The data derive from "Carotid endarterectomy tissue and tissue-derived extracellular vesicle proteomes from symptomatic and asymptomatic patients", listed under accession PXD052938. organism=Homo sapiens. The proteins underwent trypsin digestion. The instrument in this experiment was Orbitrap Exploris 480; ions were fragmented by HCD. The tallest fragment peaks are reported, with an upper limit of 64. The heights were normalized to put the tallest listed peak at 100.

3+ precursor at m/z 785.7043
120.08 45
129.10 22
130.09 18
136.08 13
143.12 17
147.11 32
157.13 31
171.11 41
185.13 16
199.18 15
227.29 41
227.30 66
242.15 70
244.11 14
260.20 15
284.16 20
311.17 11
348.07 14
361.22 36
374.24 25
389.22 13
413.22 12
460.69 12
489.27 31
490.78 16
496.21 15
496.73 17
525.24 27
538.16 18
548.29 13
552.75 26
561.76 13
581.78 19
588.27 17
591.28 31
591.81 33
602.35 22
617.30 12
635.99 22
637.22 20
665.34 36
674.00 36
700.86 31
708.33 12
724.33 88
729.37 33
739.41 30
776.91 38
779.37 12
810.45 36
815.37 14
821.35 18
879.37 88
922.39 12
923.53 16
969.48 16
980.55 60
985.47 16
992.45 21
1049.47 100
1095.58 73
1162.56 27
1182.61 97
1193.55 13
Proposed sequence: ALC[+47.9847]DRDVTVTAIGIGDM[+15.9949]FHEK (prob. 0.85) / something unlisted (prob. 0.15)
Elemental formula: C98H159N27O36S2; Theoretical neutral mass: 2354.0882 Da; Mass error: +1.2 ppm; Explained intensity: 44%; Bond coverage: 11 of 20; Protein match: Collagen alpha-2(VI) chain (COL6A2, P12110); Location: 746-766; Species: Homo sapiens; Stretches of unproven order: A1-L2, D4-V7, V9-T10, G15-F18, H19-E20
Assigned peaks: 120.08 (Imm-F) | 129.10 (y1-H2O) | 130.09 (y1-NH3) | 147.11 (y1) | 157.13 (a2) | 185.13 (b2) | 242.15 (int. AIG) | 413.22 (y3) | 496.73 (y8^2+) | 525.24 (y9^2+) | 538.16 (int. C[+47.9847]DRD) | 552.75 (b10-H2O^2+) | 561.76 (b10^2+) | 581.78 (y10^2+) | 588.27 (b11-H2O^2+) | 617.30 (y11^2+) | 674.00 (y18^3+) | 724.33 (y19^3+) | 815.37 (y7-CH4SO) | 821.35 (b7) | 879.37 (y7) | 922.39 (b8) | 985.47 (y9-CH4SO) | 992.45 (y8) | 1049.47 (y9) | 1162.56 (y10) | 1193.55 (b11)